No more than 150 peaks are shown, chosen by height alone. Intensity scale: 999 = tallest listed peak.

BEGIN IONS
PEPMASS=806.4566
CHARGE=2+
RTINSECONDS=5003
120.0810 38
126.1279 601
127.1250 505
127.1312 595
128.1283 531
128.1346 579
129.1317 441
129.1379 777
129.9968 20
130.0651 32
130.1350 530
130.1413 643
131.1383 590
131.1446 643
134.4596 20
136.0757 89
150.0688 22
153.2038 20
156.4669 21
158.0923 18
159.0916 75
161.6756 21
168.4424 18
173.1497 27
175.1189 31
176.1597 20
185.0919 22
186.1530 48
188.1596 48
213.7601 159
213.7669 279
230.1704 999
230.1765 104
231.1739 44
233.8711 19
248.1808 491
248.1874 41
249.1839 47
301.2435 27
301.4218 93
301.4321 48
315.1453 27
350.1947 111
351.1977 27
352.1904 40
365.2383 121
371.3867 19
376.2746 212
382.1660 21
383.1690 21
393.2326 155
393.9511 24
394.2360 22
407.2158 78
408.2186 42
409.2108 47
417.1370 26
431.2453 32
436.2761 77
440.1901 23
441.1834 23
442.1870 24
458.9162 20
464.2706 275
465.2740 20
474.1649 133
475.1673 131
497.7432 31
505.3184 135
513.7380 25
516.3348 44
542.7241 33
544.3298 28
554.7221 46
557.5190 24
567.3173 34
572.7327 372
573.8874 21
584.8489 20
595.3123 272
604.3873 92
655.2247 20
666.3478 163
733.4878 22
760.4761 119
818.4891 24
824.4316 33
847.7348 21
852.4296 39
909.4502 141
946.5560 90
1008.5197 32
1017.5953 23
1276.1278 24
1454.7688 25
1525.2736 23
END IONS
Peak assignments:
376.2746 → y1+
505.3184 → y2+
604.3873 → y3+
760.4761 → y5+
946.5560 → y6+
1017.5953 → y7+
393.2326 → b1+
464.2706 → b2+
595.3123 → b3+
666.3478 → b4+
852.4296 → b5+
909.4502 → b6+
1008.5197 → b7+
365.2383 → a1+
436.2761 → a2+
567.3173 → a3+
824.4316 → a5+
315.1453 → AWG internal
136.0757 → Y immonium
159.0916 → W immonium
230.1704 → whole tag
126.1279 → reporter
127.1250 → reporter
127.1312 → reporter
128.1283 → reporter
128.1346 → reporter
129.1317 → reporter
129.1379 → reporter
130.1350 → reporter
130.1413 → reporter
131.1383 → reporter
131.1446 → reporter
231.1739 → whole tag isotope
394.2360 → b1+ isotope
465.2740 → b2+ isotope
Putative peptide: (tmt)-YAMAWGVVEK(tmt)
How sure: confident, 99%
Share of listed intensity explained: 74%
Bond coverage: 9 of 9
From protein: Serine beta-lactamase-like protein LACTB, mitochondrial (Lactb, Q9EP89)
Protein's organism: Mus musculus

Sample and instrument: Taxonomy: Mus musculus. The sample: run type: fraction series; material: hippocampus; time: 12 months of age; extract: RIPA-insoluble fraction (8 M urea, 2% SDS); tmt mix: wild type and N40K transgenic; fraction: 29. Digestion protease: trypsin. MS instrument: Q Exactive HF | fragmentation: HCD.